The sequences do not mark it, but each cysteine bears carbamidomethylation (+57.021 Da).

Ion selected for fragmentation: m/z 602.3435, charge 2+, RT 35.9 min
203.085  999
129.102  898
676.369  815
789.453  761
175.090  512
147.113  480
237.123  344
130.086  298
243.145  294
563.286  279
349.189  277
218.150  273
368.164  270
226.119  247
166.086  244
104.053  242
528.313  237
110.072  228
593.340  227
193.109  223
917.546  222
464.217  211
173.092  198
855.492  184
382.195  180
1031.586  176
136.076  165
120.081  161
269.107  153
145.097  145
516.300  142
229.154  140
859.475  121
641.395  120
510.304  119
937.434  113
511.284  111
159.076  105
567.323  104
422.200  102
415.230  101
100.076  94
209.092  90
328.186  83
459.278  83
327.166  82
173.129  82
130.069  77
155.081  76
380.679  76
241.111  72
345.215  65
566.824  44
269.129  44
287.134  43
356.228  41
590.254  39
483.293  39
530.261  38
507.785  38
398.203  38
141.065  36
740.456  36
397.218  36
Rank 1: ATNKILVDMAK (high)
Modifications: none
Precursor mass error: +2.6 ppm
From protein: Bifunctional 3'-5' exonuclease/ATP-dependent helicase WRN (WRN, Q14191)
Residues: 1179-1189
Taxon: Homo sapiens
Observed mass: 1202.672 Da
Order not fixed by the main ion series: none
Fragment ions: 203.085 is int. MA | 129.102 is y1-H2O | 676.369 is y6 | 789.453 is y7 | 175.090 is int. MA-CO | 147.113 is y1 | 130.086 is y1-NH3 | 243.145 is int. NK | 563.286 is y5 | 349.189 is y3 | 218.150 is y2 | 104.053 is imm M | 528.313 is b5 | 593.340 is p-H2O²⁺ | 917.546 is y8 | 464.217 is y4 | 173.092 is b2 | 855.492 is b8 | 1031.586 is y9 | 145.097 is a2 | 516.300 is y9²⁺ | 641.395 is b6 | 510.304 is b5-H2O | 511.284 is b5-NH3 | 415.230 is b4 | 328.186 is int. LVD | 459.278 is y8²⁺ | 155.081 is b2-H2O | 566.824 is y10²⁺ | 287.134 is b3 | 356.228 is int. NKI | 507.785 is y9-NH3²⁺ | 398.203 is b4-NH3 | 397.218 is b4-H2O

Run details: Organism: Homo sapiens. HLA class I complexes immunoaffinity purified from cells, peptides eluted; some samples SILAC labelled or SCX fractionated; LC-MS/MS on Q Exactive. Experimental condition: strain: SUP-B15; material: cells; extract: HLA class I bound peptides (immunoprecipitation); method: Q Exactive. Fragment ions were generated by HCD.